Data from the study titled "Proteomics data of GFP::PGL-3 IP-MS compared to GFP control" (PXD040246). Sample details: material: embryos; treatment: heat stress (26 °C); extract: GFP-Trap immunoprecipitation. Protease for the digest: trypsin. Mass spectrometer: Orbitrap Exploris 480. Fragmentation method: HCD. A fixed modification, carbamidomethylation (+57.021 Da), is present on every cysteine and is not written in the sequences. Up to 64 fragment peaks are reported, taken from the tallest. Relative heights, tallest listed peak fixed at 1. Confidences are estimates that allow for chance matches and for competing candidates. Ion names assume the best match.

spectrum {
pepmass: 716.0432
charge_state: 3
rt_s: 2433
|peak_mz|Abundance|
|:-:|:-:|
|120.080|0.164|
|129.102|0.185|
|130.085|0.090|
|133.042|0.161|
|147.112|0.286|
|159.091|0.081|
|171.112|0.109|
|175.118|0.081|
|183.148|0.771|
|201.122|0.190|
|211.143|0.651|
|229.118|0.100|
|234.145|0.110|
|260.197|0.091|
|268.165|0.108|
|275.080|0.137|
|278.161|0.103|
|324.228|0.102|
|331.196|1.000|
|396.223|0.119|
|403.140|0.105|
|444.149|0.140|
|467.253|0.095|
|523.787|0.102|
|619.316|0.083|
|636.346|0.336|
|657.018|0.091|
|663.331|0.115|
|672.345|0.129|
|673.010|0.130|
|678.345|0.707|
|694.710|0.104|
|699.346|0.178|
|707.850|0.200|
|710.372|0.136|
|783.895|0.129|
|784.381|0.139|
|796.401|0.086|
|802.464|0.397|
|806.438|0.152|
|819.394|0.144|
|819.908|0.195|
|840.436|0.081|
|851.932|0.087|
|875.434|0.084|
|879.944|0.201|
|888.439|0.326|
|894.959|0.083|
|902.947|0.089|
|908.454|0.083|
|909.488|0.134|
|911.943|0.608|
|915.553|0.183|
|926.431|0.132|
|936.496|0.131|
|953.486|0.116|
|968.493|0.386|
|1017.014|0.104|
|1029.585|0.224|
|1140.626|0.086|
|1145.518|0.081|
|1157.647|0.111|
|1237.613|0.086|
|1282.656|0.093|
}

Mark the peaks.
147.112 is y1, 234.145 is y2, 331.196 is y3, 636.346 is y6, 806.438 is y8, 953.486 is y9, 1237.613 is y11, 619.316 is y11++, 783.895 is y14++, 819.394 is y15++, 911.943 is y17++, 968.493 is y18++, 1017.014 is y19++, 678.345 is y19+++, 211.143 is b2, 324.228 is b3, 909.488 is b9, 523.787 is b10++, 699.346 is b13++, 908.454 is b17++, 129.102 is y1-H2O, 130.085 is y1-NH3, 879.944 is y17-CH4SO++, 902.947 is y17-H2O++, 936.496 is y18-CH4SO++, 183.148 is a2, 694.710 is prec-CH4SO+++, 710.372 is prec-NH3+++, 171.112 is internal LG, 201.122 is internal ID-CO, 229.118 is internal ID, 268.165 is internal PLG, 396.223 is internal PLGQ, 120.080 is immonium F

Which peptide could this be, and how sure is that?
1) LPLGQATIDHFM(ox)GLPAHPSK, 0.99